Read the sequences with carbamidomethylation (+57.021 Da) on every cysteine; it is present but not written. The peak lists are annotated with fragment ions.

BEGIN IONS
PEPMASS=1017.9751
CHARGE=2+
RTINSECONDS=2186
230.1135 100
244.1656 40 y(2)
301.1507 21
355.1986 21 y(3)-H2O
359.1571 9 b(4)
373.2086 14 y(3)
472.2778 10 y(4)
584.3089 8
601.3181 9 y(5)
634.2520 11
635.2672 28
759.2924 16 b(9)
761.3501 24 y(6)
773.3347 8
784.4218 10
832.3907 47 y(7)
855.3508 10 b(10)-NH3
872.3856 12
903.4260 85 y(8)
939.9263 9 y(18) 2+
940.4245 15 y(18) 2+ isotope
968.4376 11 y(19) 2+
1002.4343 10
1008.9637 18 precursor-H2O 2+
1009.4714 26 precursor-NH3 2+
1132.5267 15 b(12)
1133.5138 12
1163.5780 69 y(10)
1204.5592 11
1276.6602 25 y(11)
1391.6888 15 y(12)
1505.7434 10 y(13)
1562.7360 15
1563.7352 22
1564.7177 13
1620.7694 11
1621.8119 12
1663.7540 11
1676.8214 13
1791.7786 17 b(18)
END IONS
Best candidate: VGSDGGGNDLFLAACEVEPK
Probability: 99%
Could also be: none close
Modified residues: only the fixed ones
Formula: C86H135N23O32S
Calculated monoisotopic mass: 2033.9364 Da
Explained intensity: 61%
Bonds covered: 14 of 19
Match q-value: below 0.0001
Protein: 4-diphosphocytidyl-2-C-methyl-D-erythritol kinase (ispE, A0A0D8FXG5)
Residues: 179-198
Protein's organism: Ferrimicrobium acidiphilum
Observed mass: 2033.936 Da
Order not shown by the fragments: S3-D4, F11-L12, P19-K20

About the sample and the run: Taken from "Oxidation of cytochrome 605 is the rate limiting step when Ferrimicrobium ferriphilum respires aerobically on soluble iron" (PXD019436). The sample analysed here came from Ferrimicrobium acidiphilum DSM 19497. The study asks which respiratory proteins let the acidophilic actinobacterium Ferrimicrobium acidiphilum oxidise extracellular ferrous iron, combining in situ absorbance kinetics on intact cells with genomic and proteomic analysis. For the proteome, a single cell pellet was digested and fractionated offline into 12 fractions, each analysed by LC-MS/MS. Experimental condition: strain: DSM 19497; material: cells. The proteins had been digested by trypsin. How were the spectra acquired? On Orbitrap Fusion, using HCD.